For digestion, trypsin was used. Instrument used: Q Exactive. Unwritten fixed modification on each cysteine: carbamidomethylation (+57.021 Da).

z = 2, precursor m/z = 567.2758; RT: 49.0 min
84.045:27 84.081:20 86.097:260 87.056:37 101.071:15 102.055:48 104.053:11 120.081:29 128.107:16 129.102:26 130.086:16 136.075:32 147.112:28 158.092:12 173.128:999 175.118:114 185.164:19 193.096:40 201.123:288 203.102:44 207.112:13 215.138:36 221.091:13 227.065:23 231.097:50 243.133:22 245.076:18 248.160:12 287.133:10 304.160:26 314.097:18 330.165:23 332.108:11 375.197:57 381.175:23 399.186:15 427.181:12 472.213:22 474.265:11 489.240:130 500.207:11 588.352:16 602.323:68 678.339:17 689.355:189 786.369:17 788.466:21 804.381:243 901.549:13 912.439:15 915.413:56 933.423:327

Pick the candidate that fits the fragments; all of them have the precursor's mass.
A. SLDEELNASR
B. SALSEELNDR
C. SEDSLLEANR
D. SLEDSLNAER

Answer D: SLEDSLNAER. Matched b and y ion counts: 4 for A, 1 for B, 4 for C and 10 for D.

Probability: 0.99
Peaks accounted for:
Imm-E-18 84.05
Imm-L/I 86.10
Imm-N 87.06
Imm-E 102.06
y1-17 158.09
a2 173.13
y1 175.12
b2 201.12
LE-28 internal 215.14
ED-18 internal 227.07
LE internal 243.13
ED internal 245.08
y2-17 287.13
y2 304.16
EDS-18 internal 314.10
b3 330.17
EDS internal 332.11
y3 375.20
b4-18 427.18
y4-17 472.21
y4 489.24
y5 602.32
y6 689.36
y7-18 786.37
y7 804.38
y8-18 915.41
y8 933.42